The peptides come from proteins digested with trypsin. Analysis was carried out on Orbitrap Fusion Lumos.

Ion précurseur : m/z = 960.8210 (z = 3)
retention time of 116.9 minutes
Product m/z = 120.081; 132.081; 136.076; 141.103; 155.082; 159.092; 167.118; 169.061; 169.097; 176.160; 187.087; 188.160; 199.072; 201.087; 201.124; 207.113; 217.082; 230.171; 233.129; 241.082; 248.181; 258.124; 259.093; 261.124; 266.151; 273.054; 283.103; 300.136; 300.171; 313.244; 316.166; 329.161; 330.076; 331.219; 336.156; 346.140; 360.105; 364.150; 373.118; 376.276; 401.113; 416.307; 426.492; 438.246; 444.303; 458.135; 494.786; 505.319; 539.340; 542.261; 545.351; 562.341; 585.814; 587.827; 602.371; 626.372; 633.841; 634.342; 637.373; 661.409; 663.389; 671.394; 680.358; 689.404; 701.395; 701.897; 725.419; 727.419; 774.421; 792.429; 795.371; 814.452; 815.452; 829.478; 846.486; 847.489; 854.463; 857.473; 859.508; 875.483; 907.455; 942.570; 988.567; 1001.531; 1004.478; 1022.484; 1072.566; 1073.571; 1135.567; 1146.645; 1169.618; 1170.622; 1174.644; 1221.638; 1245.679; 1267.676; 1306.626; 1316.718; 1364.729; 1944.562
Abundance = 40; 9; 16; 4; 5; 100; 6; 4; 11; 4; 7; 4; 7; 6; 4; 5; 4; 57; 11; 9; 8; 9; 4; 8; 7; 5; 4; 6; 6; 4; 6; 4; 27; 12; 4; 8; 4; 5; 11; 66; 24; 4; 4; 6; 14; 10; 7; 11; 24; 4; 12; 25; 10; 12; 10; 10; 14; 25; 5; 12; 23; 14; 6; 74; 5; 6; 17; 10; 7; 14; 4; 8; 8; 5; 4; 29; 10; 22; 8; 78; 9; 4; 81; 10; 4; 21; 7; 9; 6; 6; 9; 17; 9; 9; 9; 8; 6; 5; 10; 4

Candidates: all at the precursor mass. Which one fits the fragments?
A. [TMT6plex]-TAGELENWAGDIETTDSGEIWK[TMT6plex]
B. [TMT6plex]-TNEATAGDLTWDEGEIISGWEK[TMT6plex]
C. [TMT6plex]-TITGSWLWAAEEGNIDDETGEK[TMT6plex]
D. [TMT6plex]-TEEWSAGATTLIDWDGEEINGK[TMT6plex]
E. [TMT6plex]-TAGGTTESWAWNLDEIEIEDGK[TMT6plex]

C
Matched b and y ions stand at 3 for A, 3 for B, 19 for C, 2 for D and 2 for E.

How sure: very strong
Peaks accounted for: [(159.092, "imm W"), (201.087, "int AE"), (230.171, "whole tag"), (241.082, "int EE-18"), (258.124, "int WA"), (259.093, "int EE"), (300.171, "int WL"), (329.161, "int WAA"), (331.219, "b1"), (360.105, "int DDE"), (376.276, "y1"), (416.307, "a2"), (444.303, "b2"), (505.319, "y2"), (545.351, "b3"), (562.341, "y3"), (602.371, "b4"), (661.409, "a5"), (663.389, "y4"), (671.394, "b5-18"), (689.404, "b5"), (774.421, "y5-18"), (792.429, "y5"), (847.489, "a6"), (857.473, "b6-18"), (875.483, "b6"), (907.455, "y6"), (988.567, "b7"), (1004.478, "y7-18"), (1022.484, "y7"), (1135.567, "y8"), (1146.645, "a8"), (1174.644, "b8"), (1245.679, "b9"), (1306.626, "y10"), (1316.718, "b10")]